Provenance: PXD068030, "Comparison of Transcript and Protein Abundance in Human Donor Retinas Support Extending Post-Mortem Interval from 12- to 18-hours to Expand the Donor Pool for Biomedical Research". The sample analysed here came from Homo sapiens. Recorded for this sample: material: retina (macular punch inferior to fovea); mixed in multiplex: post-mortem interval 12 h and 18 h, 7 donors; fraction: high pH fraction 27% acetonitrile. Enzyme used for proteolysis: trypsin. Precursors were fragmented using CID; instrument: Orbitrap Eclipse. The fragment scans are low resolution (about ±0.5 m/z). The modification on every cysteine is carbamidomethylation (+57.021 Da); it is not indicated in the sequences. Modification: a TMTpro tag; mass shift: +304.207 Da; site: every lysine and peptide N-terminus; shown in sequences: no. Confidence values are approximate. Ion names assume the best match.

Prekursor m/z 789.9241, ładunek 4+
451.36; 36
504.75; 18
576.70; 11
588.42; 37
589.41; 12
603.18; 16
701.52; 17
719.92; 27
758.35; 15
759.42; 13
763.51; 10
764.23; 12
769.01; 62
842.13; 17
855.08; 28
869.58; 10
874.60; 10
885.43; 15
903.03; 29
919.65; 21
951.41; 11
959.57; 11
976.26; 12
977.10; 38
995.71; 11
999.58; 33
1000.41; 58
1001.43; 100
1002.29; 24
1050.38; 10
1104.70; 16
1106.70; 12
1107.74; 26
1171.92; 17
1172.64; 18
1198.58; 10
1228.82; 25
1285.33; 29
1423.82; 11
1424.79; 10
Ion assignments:
451.36: y1
588.42: y2
701.52: y3
603.18: y7++
719.92: y12+++
758.35: y13+++
885.43: b6
1000.41: b7
855.08: b10++
919.65: b11++
977.10: b12++
1050.38: b13++
1107.74: b14++
1171.92: b15++
1285.33: b17++
903.03: b18+++ or y17-H2O+++
1228.82: b16++ or y15-H2O++
589.41: y2 M+1
Proposed peptides:
* GASYSDDIYKEDFNELLHK, probability 0.99
Protein: WD repeat-containing protein 17 (WDR17, Q8IZU2)
Taxon: Homo sapiens
Observed mass: 3155.667 Da
Order not shown by the fragments: G1-D6, I8-K10